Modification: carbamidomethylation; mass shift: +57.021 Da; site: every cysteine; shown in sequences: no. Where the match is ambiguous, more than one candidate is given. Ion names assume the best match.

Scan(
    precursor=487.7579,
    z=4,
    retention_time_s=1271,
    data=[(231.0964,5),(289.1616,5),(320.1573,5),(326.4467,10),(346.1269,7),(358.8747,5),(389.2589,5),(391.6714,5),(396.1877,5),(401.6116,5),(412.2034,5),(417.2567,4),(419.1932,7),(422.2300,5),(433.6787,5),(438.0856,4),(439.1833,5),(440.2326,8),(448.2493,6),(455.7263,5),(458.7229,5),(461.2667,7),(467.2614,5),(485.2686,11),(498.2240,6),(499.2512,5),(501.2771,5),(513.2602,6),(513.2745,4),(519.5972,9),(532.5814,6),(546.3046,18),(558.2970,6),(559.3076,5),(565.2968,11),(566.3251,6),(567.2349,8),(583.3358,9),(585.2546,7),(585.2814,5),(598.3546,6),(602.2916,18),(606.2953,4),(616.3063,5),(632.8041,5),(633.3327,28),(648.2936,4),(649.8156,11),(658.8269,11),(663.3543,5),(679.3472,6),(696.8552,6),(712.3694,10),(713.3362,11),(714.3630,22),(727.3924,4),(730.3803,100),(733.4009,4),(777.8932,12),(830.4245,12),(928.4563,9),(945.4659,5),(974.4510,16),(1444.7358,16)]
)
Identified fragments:
730.3803 y6
633.3327 y5
714.3630 y12-17^2
546.3046 y4
1444.7358 y12
777.8932 y13-18^2
485.2686 int VQKE
658.8269 y11^2
649.8156 y11-18^2
712.3694 y6-18
928.4563 y8-17
945.4659 y8
616.3063 y5-17
417.2567 y3
Top hit: YLVQKEEISQPSENRK, 90%
Mods: none
Chemical formula: C84H138N24O29
Mass error: -1.9 ppm
Intensity explained: 45%
Backbone bonds with an ion: 7 of 15
Protein match: DUF4292 domain-containing protein (SAMN05444388_101880, A0A1M5HJ96)
Location: 182-197
Organism: Flavobacterium johnsoniae
Observed mass: 1947.002 Da

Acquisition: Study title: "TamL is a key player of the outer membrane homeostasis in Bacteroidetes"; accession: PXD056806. The sample comes from Flavobacterium johnsoniae. Proteins were subjected to digestion with trypsin. These spectra were measured on timsTOF Pro.